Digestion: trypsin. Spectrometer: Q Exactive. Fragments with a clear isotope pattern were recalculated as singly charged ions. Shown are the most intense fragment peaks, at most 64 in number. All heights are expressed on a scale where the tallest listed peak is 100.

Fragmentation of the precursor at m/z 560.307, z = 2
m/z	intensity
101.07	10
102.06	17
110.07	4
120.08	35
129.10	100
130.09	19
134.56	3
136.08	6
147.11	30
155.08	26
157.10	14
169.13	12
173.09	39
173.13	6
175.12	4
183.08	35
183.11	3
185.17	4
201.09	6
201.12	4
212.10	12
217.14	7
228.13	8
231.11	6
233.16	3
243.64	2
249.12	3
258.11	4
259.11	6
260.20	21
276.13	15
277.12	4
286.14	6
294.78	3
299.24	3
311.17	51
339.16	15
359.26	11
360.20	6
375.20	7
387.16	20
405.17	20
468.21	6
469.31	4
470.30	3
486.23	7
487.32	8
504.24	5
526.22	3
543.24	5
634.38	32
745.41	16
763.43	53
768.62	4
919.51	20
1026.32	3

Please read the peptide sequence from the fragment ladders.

The neutral mass calculated from the precursor m/z 560.307 and charge 2+ is 1118.599 Da.

Reading from the C-terminal end, the y series starts at water plus a proton (19.018):
y1 147.11: +128.09 = K
y2 260.20: +113.09 = L/I
y3 359.26: +99.06 = V
y4 487.32: +128.06 = Q
y5 634.38: +147.06 = F
y6 763.43: +129.05 = E
y8 919.51: +156.08 = possibly G + V (order not shown)
Taking the last y ion from MH+ leaves 200.10 = possibly A + E, or L/I + S, or T + V (order not shown)

b ions in order from the N-terminus, measured from a proton (1.007):
b2 201.09: +200.08 = possibly A + E (order not shown)
b3 258.11: +57.02 = G

Across the two ladders, b 258.11 to the complement of y 763.43: 99.07 = V

That gives [200.08 Da]GVEFQVLK; these steps do not settle the rest. L is written for L/I.

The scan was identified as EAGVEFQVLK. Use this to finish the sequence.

EA weighs 200.080, for the gap of 200.08.
Total: 1118.597 Da calculated, 1118.599 Da from the precursor.

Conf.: 0.99
Peak annotations: {"y1": 147.11, "y2": 260.20, "y3": 359.26, "y4": 487.32, "y5": 634.38, "y6": 763.43, "y8": 919.51, "b2": 201.09, "b3": 258.11, "y1-H2O": 129.10, "y1-NH3": 130.09, "y4-H2O": 469.31, "y4-NH3": 470.30, "y6-H2O": 745.41, "b2-H2O": 183.08, "b4-H2O": 339.16, "b5-H2O": 468.21, "a1": 102.06, "a2": 173.09, "internal GV": 157.10, "internal QV": 228.13, "internal EF-CO": 249.12, "internal EF-H2O": 259.11, "internal FQ": 276.13, "internal EF": 277.12, "internal GVE": 286.14, "internal FQV": 375.20, "internal EFQ-H2O": 387.16, "internal EFQ": 405.17, "internal VEFQ": 504.24, "imm. Q": 101.07, "imm. F": 120.08}